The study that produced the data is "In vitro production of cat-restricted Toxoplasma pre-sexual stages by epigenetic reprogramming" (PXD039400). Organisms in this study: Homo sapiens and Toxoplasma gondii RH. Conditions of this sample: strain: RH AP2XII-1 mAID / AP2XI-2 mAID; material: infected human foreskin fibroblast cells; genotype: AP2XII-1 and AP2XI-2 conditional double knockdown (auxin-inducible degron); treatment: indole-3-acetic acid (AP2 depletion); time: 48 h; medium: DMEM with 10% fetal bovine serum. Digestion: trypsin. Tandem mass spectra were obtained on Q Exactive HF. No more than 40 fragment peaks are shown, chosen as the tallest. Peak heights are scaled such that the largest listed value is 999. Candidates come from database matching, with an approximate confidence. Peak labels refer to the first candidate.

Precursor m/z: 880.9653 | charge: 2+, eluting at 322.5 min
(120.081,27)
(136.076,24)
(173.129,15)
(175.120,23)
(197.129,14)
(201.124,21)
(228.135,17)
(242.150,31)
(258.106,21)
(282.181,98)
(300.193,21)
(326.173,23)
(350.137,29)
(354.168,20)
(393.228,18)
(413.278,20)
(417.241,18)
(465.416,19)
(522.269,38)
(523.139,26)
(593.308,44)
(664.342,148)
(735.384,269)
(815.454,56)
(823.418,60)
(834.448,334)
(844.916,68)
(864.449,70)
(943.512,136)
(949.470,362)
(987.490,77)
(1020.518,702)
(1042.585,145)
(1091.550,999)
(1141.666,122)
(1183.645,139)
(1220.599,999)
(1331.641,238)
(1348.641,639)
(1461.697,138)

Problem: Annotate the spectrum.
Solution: 175.120 is y1, 393.228 is y3, 522.269 is y4, 593.308 is y5, 664.342 is y6, 735.384 is y7, 834.448 is y8, 949.470 is y9, 1020.518 is y10, 1091.550 is y11, 1220.599 is y12, 1348.641 is y13, 201.124 is b2, 300.193 is b3, 413.278 is b4, 1331.641 is y13-NH3, 282.181 is b3-H2O, 173.129 is a2, 242.150 is internal LQ, 120.081 is imm F

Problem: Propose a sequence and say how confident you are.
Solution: LSVLQEAADVAAAEFAR [confident, 99%]

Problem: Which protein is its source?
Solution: DnaJ domain-containing protein (BN1205_019370, B9Q6D3, Toxoplasma gondii), residues 396 to 412.

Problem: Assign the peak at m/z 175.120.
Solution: For m/z 175.120, the assignment is y1: the last residue (R), charge 1+.